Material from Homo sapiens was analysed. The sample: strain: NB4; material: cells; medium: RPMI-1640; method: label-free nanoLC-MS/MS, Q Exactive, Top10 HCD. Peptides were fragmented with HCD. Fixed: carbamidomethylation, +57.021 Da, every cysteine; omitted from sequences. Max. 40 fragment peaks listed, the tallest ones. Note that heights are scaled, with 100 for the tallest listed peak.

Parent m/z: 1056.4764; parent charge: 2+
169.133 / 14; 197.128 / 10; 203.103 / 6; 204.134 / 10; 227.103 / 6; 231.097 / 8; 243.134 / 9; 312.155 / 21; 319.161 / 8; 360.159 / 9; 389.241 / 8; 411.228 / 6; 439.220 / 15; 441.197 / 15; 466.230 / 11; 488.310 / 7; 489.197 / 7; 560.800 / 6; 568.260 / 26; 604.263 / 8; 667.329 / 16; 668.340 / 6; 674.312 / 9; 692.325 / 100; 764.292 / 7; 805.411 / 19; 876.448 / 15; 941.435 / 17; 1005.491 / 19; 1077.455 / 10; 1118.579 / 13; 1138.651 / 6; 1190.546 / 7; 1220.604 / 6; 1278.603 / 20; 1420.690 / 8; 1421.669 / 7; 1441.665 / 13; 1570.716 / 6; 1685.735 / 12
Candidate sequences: {"TEPVDEYCIQ(deam)ALPEFDGK": "high, 99%"}
Calculated mass: 2110.9405 Da; Share of listed intensity explained: 73%; Cleavages seen: 13 of 17; Organism: Homo sapiens; Residues whose order the peaks leave open: T1-E2, P3-V4, P13-E14, G17-K18
Interpreted peaks: 169.133: internal PV-CO, 197.128: internal PV, 203.103: a(2)+, 204.134: y(2)+, 227.103: internal EP, 231.097: b(2)+, 243.134: internal IQ(deam), 312.155: internal PVD, 319.161: y(3)+, 441.197: internal EPVD, 466.230: y(4)+, 489.197: internal PEFD, 604.263: internal PVDEY, 674.312: y(6)-H2O+, 692.325: y(6)+, 764.292: internal PVDEYC, 805.411: y(7)+, 876.448: y(8)+, 941.435: y(16)++, 1005.491: y(9)+, 1118.579: y(10)+, 1278.603: y(11)+, 1441.665: y(12)+, 1570.716: y(13)+, 1685.735: y(14)+